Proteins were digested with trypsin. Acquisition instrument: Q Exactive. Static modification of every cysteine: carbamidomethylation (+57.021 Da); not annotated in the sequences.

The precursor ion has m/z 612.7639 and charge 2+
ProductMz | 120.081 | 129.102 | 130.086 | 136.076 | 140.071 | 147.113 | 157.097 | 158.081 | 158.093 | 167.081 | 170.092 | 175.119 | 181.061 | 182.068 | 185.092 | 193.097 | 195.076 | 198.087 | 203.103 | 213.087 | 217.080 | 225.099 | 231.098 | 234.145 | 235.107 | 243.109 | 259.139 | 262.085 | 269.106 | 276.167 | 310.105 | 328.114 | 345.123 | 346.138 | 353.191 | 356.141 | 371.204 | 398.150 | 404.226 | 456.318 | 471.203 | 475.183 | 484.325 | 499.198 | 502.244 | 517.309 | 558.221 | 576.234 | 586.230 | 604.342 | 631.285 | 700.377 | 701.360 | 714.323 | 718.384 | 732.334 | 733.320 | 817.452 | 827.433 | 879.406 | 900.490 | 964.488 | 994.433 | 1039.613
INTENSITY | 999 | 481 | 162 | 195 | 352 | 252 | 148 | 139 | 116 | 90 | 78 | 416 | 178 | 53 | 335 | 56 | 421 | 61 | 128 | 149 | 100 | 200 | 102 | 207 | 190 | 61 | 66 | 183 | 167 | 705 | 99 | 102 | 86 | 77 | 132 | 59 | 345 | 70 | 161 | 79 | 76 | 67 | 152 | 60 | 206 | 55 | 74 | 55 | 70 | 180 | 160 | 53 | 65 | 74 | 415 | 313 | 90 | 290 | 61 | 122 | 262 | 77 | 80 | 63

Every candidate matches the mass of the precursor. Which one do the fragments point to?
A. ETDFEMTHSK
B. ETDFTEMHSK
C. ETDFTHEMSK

Option B: ETDFTEMHSK. Matched fragment ions of the b and y series: 7 for A, 9 for B and 7 for C.

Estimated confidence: high, 99%
Explained peaks: [(120.081, "F immonium"), (129.102, "y1-H2O+"), (130.086, "y1-NH3+"), (147.113, "y1+"), (203.103, "a2+"), (213.087, "b2-H2O+"), (231.098, "b2+"), (234.145, "y2+"), (328.114, "b3-H2O+"), (353.191, "y3-H2O+"), (356.141, "internal MHS"), (371.204, "y3+"), (398.150, "internal EMH"), (475.183, "b4-H2O+"), (499.198, "internal TEMH"), (502.244, "y4+"), (576.234, "b5-H2O+"), (631.285, "y5+"), (714.323, "y6-H2O+"), (732.334, "y6+"), (879.406, "y7+"), (994.433, "y8+")]